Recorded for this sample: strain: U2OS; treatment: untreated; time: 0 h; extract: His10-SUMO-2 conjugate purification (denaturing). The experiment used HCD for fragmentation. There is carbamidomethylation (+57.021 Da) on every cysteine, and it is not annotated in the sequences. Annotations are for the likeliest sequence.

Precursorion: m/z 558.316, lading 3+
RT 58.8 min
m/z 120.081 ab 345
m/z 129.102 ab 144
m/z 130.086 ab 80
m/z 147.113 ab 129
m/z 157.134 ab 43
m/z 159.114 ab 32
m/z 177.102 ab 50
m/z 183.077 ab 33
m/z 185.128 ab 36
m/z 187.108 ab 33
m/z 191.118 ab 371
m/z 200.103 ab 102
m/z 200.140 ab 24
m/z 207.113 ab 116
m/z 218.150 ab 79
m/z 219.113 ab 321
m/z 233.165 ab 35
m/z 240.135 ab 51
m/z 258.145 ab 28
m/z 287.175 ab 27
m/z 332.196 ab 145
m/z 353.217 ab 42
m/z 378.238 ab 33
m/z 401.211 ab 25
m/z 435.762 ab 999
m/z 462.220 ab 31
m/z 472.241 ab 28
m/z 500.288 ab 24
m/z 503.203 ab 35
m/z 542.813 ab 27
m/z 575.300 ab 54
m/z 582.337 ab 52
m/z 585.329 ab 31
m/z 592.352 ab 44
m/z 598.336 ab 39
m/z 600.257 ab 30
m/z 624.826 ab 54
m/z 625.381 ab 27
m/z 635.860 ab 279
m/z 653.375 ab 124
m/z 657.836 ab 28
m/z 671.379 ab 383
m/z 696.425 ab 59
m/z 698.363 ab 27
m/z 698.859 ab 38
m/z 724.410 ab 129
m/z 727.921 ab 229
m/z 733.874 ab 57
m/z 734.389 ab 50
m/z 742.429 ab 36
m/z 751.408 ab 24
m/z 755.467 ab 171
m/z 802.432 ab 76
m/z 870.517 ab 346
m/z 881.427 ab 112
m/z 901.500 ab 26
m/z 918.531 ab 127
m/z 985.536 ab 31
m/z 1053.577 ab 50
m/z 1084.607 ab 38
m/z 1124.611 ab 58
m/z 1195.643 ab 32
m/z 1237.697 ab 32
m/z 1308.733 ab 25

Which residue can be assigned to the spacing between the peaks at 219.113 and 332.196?
The residue matching the gap of 113.083 is leucine or isoleucine (L/I), residue mass 113.084.

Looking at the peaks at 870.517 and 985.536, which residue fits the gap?
The gap comes to 115.019. The residue that fits is aspartate (D), residue mass 115.027.

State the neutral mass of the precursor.
First m/z − 1.00728, then × 3: 1671.926 Da.

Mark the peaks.
435.762 y9^2; 671.379 y14^2; 191.118 a2; 870.517 y9; 120.081 Imm-F; 219.113 b2; 635.860 y13^2; 727.921 y15^2; 332.196 b3; 129.102 y1-18; 147.113 y1; 130.086 y1-17; 218.150 y2; 582.337 internal-PRVASA; 240.135 internal-ASV-18; 157.134 internal-LA-28; 1084.607 y11; 185.128 internal-LA; 187.108 internal-SV; 159.114 internal-SV-28; 985.536 y10; 258.145 internal-ASV; 542.813 y11^2; 200.140 y2-18; 500.288 y6-18

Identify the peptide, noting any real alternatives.
AFLASVVDPRVASAAAK
Conf.: 99%

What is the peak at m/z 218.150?
For m/z 218.150, the assignment is y2: the last 2 residues (AK), charge 1+.

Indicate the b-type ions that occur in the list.
b2 and b3.